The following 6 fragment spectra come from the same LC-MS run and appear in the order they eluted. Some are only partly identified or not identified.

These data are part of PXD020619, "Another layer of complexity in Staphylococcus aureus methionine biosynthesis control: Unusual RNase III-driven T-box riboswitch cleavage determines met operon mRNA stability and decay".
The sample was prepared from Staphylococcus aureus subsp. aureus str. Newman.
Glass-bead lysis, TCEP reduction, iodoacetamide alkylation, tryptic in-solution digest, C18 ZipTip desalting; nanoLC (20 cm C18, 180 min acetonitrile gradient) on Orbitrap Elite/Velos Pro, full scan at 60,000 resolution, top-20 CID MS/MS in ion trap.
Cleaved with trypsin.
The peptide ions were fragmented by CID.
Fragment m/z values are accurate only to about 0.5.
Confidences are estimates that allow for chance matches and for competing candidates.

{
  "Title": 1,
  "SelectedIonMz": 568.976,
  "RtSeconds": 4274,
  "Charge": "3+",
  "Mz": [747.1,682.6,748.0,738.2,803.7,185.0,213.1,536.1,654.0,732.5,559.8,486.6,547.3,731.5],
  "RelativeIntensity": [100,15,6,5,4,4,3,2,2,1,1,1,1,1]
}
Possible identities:
1. VIEGNSGLFVAMPSKR, probability 90%
Calculated monoisotopic mass: 1703.9029 Da
Neutral mass: 1703.906 Da
Peaks accounted for: 682.6 (y13^2) | 747.1 (y14^2) | 803.7 (y15^2) | 213.1 (b2) | 185.0 (a2)

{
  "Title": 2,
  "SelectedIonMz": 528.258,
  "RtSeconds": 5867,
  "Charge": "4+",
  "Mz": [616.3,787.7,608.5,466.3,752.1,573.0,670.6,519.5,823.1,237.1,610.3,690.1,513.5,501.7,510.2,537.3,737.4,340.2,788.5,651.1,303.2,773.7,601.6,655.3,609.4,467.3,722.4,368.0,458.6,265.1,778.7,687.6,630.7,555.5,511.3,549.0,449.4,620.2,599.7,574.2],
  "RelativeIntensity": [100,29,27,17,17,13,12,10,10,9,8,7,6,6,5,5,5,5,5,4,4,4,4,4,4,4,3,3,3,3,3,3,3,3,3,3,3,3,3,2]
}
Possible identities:
1. TYYHNMVTHLLEAAYQR, probability 99%
Calculated monoisotopic mass: 2109.0102 Da
Neutral mass: 2109.003 Da
Peaks accounted for: 303.2 (y2) | 466.3 (y3) | 537.3 (y4) | 608.5 (y5) | 737.4 (y6) | 601.6 (y10^2) | 651.1 (y11^2) | 773.7 (y13^2) | 616.3 (y15^3) | 670.6 (y16^3) | 265.1 (b2) | 340.2 (b5^2) | 752.1 (b12^2) | 787.7 (b13^2) | 823.1 (b14^2) | 237.1 (a2) | 467.3 (y3+i) | 609.4 (y5+i)

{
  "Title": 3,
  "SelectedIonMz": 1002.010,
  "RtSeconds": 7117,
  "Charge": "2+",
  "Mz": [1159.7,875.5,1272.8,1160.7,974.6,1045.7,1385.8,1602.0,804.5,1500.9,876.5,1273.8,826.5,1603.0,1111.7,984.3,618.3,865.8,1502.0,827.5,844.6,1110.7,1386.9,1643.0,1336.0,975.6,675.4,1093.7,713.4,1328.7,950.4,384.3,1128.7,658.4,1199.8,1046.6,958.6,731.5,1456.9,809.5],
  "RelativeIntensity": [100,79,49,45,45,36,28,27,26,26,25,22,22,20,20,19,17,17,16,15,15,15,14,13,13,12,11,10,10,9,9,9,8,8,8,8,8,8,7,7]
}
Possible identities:
1. [Acetyl]-MNKTDLVNAVAEQADLTK, probability 65%
2. MNK[Acetyl]TDLVNAVAEQADLTK, probability 20%
Positional isomers that this scan does not fully resolve.
Neutral mass: 2002.005 Da
Peaks accounted for under the best match: 675.4 (y6) | 804.5 (y7) | 875.5 (y8) | 974.6 (y9) | 1045.7 (y10) | 1159.7 (y11) | 844.6 (b7) | 958.6 (b8) | 1128.7 (b10) | 1199.8 (b11) | 1328.7 (b12) | 1456.9 (b13) | 1643.0 (b15) | 658.4 (y6-NH3) | 826.5 (b7-H2O) | 1110.7 (b10-H2O) | 1111.7 (b10-NH3) | 876.5 (y8+i) | 975.6 (y9+i) | 1046.6 (y10+i) | 1160.7 (y11+i)

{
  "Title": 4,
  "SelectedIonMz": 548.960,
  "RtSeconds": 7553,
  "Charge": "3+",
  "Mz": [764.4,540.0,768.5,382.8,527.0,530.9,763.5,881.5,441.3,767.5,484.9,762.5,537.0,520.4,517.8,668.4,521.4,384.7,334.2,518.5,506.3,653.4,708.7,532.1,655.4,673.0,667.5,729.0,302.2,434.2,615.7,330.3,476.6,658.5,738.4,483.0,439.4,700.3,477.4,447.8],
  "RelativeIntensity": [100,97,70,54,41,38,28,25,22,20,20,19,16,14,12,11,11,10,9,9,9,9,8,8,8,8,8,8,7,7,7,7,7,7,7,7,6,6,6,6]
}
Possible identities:
1. SGNIDPALIPFIMEK, probability 85%
2. SGNLDPALIPFIMEK, probability 5%
The I/L forms fit the peaks equally well.
Calculated monoisotopic mass: 1643.8593 Da
Neutral mass: 1643.858 Da
Peaks accounted for under the best match: 520.4 (y4) | 667.5 (y5) | 334.2 (y5^2) | 764.4 (y6) | 382.8 (y6^2) | 439.4 (y7^2) | 655.4 (b7) | 768.5 (b8) | 384.7 (b8^2) | 881.5 (b9) | 441.3 (b9^2)

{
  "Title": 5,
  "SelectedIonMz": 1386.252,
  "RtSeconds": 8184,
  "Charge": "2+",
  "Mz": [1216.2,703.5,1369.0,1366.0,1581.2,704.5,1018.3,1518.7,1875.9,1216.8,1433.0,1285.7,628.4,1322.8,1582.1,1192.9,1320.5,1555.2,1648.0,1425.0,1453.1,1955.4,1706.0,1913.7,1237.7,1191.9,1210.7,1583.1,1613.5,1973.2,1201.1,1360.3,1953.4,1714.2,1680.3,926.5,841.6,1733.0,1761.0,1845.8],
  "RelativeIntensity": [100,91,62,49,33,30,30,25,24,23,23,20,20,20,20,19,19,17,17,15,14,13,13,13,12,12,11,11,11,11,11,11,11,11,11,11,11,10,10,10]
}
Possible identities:
1. LVEMVRPQLSSVIQPLYDIGAVGMR, probability 60%
Neutral mass: 2770.489 Da
Peaks accounted for: 703.5 (y7) | 1191.9 (y11) | 1433.0 (y13) | 1706.0 (y16) | 1453.1 (b13) | 1581.2 (b14) | 1322.8 (b12-NH3) | 1425.0 (a13) | 704.5 (y7+i) | 1582.1 (b14+i)

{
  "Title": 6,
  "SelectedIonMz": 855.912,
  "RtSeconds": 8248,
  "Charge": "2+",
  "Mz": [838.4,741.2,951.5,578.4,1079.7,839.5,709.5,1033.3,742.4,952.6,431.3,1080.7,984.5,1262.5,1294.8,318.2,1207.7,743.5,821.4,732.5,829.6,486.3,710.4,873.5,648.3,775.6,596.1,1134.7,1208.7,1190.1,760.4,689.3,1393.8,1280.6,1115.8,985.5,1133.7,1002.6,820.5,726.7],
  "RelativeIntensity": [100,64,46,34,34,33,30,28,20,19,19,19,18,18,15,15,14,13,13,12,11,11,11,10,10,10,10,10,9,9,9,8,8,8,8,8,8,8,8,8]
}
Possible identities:
1. ETWSQQIEMFLGNK, probability 99%
Calculated monoisotopic mass: 1709.8083 Da
Neutral mass: 1709.809 Da
Peaks accounted for: 318.2 (y3) | 431.3 (y4) | 578.4 (y5) | 709.5 (y6) | 838.4 (y7) | 951.5 (y8) | 1079.7 (y9) | 1207.7 (y10) | 1294.8 (y11) | 741.2 (y12^2) | 760.4 (b6) | 873.5 (b7) | 1002.6 (b8) | 1133.7 (b9) | 1280.6 (b10) | 1393.8 (b11) | 820.5 (y7-H2O) | 821.4 (y7-NH3) | 486.3 (b4-H2O) | 984.5 (b8-H2O) | 1262.5 (b10-H2O) | 710.4 (y6+i) | 839.5 (y7+i) | 952.6 (y8+i) | 1080.7 (y9+i) | 1208.7 (y10+i)